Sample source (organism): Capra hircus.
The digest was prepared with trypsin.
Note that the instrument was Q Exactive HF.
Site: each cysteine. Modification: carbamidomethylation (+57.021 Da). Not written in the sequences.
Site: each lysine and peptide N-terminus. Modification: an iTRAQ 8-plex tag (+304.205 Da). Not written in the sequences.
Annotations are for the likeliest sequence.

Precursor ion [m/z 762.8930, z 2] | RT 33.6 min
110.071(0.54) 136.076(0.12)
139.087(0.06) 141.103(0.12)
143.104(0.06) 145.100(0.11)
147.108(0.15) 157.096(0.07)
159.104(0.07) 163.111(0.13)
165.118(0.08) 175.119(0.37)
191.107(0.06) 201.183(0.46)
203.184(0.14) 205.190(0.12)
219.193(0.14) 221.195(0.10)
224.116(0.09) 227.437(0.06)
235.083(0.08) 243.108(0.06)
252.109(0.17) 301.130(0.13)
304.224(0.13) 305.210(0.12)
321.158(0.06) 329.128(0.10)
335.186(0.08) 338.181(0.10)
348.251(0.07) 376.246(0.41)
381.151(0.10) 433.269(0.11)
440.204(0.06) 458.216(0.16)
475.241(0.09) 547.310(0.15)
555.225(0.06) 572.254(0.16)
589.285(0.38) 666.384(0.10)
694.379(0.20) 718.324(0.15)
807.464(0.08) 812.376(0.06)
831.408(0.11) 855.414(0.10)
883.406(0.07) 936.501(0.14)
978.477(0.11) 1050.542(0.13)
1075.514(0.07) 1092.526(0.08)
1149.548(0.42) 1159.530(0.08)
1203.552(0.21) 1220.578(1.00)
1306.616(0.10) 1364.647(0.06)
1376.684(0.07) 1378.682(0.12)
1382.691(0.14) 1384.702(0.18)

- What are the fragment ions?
  175.119 is y1 | 338.181 is y2 | 475.241 is y3 | 589.285 is y4 | 718.324 is y5 | 831.408 is y6 | 978.477 is y7 | 1092.526 is y8 | 1149.548 is y9 | 376.246 is b1 | 433.269 is b2 | 547.310 is b3 | 694.379 is b4 | 807.464 is b5 | 936.501 is b6 | 1050.542 is b7 | 321.158 is y2-NH3 | 458.216 is y3-NH3 | 572.254 is y4-NH3 | 348.251 is a1 | 666.384 is a4 | 224.116 is NH-CO internal | 252.109 is NH internal | 301.130 is HY internal | 381.151 is ENH internal | 110.071 is imm(H) | 136.076 is imm(Y) | 305.210 is cleaved tag

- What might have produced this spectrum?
  AGNFLENHYR
Estimated probability: 99%
Alternatives: none

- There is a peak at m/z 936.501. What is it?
  You are looking at b6 at m/z 936.501, which corresponds to the first 6 residues (AGNFLE), charge 1+.